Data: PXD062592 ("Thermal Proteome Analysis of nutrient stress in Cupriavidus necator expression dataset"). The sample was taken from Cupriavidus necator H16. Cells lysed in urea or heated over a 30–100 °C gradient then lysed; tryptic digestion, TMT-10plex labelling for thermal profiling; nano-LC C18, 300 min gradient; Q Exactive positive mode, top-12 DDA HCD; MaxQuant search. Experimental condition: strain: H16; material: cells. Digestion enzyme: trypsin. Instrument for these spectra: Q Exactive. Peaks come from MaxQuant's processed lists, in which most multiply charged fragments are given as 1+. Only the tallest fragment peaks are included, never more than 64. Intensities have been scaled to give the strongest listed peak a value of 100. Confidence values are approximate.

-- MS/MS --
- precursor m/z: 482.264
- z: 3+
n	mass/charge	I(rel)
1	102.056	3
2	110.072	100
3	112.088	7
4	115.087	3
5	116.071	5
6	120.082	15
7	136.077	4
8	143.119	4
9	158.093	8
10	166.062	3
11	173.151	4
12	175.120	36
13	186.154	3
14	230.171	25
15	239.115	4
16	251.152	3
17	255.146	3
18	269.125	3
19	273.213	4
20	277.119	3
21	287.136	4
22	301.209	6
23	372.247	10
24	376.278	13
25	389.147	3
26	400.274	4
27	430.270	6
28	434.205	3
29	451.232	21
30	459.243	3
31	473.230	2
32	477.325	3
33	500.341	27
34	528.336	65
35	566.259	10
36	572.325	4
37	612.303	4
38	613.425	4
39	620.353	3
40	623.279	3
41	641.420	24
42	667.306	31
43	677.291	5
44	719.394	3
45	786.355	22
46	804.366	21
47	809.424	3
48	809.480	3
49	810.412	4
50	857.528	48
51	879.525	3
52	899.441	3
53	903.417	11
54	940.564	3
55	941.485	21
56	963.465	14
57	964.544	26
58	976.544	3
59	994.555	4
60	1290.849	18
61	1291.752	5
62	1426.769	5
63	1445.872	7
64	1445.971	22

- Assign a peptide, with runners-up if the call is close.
  [TMT6plex]-AAGVIHTDFER
Confidence: 99%

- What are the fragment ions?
  102.06 (Imm-E); 110.07 (Imm-H); 112.09 (Imm-R-NH3); 120.08 (Imm-F); 158.09 (y_1-NH3); 175.12 (y_1); 230.17 (whole tag); 239.12 (internal HT); 251.15 (internal IH); 273.21 (a_1); 277.12 (internal FE); 287.14 (y_2-NH3); 301.21 (b_1); 372.25 (b_2); 434.21 (y_3-NH3); 451.23 (y_3); 500.34 (a_4); 528.34 (b_4); 566.26 (y_4); 613.43 (a_5); 641.42 (b_5); 667.31 (y_5); 786.36 (y_6-H2O); 804.37 (y_6); 879.53 (b_7); 899.44 (y_7-H2O); 976.54 (b_8-H2O); 994.56 (b_8)

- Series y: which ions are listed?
  y1, y3, y4, y5 and y6.

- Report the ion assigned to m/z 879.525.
  Ion b_7 is the peak at m/z 879.525: the first 7 residues (AAGVIHT), charge 1+.

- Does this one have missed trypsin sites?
  No site was missed.